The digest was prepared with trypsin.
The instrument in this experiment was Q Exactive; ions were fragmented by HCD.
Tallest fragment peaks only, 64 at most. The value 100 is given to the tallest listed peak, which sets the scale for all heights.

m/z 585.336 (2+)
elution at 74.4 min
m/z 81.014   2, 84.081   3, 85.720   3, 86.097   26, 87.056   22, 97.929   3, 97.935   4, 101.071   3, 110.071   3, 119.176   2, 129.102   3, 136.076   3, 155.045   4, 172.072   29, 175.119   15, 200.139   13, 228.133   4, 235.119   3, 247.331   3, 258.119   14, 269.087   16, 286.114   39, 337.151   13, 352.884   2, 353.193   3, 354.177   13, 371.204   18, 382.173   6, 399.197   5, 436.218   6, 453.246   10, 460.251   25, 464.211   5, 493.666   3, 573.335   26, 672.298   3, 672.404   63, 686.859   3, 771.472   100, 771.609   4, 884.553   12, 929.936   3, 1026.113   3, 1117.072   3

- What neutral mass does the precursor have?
  M = (m/z − 1.00728) × 2 = 1168.657 Da.

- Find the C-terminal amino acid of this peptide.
  It is arginine (R).

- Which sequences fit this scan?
  GNNIVVLGVER (confidence 99%)

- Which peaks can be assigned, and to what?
  86.097: L/I immonium, 87.056: N immonium, 155.045: b2-NH3, 172.072: b2, 175.119: y1, 200.139: internal-NI-CO, 228.133: internal-NI, 258.119: a3, 269.087: b3-NH3, 286.114: b3, 371.204: a4, 382.173: b4-NH3, 399.197: b4, 460.251: y4, 573.335: y5, 672.404: y6, 771.472: y7, 884.553: y8

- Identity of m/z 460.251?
  Peak m/z 460.251 -> y4: the last 4 residues (GVER), charge 1+.

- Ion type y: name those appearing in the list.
  y1, y4, y5, y6, y7 and y8.

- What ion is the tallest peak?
  Peak m/z 771.472 -> y7: the last 7 residues (VVLGVER), charge 1+.

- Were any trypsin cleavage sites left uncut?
  No site was missed.